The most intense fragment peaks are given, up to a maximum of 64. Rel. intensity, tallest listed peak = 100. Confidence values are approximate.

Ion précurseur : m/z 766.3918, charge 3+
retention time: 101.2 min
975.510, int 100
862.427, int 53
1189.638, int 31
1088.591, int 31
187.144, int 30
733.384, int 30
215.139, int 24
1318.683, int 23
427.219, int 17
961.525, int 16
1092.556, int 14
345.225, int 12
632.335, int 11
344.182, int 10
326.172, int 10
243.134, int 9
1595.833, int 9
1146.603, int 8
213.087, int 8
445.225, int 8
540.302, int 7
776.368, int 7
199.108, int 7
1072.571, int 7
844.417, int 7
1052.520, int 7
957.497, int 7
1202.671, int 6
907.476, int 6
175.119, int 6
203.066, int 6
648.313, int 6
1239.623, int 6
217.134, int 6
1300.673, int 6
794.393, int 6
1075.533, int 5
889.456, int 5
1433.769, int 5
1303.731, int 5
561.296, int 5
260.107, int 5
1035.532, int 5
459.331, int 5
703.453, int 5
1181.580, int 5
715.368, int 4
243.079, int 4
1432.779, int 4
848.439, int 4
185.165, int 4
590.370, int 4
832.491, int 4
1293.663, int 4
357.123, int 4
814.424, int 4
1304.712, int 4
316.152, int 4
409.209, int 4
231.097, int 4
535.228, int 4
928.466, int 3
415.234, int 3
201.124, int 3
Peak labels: 175.12 -> y(1) +R, 535.23 -> y(4) +AEC[Carbamidomethyl], 648.31 -> y(5) +L, 776.37 -> y(6) +Q, 889.46 -> y(7) +L, 1052.52 -> y(8) +Y, 1293.66 -> y(10) +LQ, 185.17 -> a(2)
Shortlist: {"LVSEAFQTQLQYLQLAEC[Carbamidomethyl]R": "fairly confident, 90%"}
Elemental formula: C101H161N27O32S; Monoisotopic mass: 2296.1522 Da; Error: +0.6 ppm; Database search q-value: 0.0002; Measured neutral mass: 2296.154 Da
Apparently also in the isolation window: TLETIIETATDAVR (2+, m/z 766.91): 215.14 -> b(2), 344.18 -> b(3), 345.23 -> y(3), 561.30 -> y(5), 632.34 -> y(6), 733.38 -> y(7), 862.43 -> y(8), 975.51 -> y(9), 1088.59 -> y(10), 1189.64 -> y(11), 1318.68 -> y(12)

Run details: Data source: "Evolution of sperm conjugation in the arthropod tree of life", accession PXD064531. Recorded for this sample: organism: Cuerna striata; material: spermatostyles (pooled from several males); extract: SDS-PAGE gel slice, in-gel tryptic digest; fraction: gel slice 3. The digesting enzyme was trypsin. Data acquired on Orbitrap Fusion Lumos.